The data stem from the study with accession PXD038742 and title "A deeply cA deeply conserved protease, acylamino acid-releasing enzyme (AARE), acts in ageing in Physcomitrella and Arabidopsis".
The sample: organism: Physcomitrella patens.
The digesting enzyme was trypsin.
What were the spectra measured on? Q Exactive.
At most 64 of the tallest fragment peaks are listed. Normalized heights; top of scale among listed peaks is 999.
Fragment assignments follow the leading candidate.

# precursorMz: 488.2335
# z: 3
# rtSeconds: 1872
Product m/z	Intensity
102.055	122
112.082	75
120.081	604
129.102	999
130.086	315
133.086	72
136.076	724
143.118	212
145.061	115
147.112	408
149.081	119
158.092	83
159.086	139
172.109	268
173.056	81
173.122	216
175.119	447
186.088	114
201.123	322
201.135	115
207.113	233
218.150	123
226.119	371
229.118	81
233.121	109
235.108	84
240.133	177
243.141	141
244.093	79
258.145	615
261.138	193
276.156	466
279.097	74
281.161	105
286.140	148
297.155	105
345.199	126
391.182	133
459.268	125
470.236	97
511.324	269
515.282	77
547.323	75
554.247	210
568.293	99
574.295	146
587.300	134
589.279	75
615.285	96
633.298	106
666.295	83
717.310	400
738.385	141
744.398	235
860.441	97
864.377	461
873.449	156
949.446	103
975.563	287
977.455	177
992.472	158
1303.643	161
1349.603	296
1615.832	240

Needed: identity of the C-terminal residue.
The residue is lysine (K).

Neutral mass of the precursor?
From (m/z − 1.00728) × 3 we get 1461.679 Da.

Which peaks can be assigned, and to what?
147.112 (y1 +K); 276.156 (y2 +E); 391.182 (y3 +D); 554.247 (y4 +Y); 717.310 (y5 +Y); 864.377 (y6 +F); 992.472 (y7 +K); 589.279 (y9++ +AN); 1349.603 (y11 +GD); 286.140 (b3 +LGD); 129.102 (y1-H2O); 130.086 (y1-NH3); 666.295 (y11-H2O++); 143.118 (a2); 258.145 (a3); 244.093 (int GDA); 102.055 (imm. E); 120.081 (imm. F); 136.076 (imm. Y)

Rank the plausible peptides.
{"LGDANKFYYDEK": "secure"}

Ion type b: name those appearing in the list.
b3.

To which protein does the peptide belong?
Protein transport protein sec16 (LOC112281266, A0A2K1KLZ1, Physcomitrium patens), residues 1111 to 1122 (shared; other genes: 1).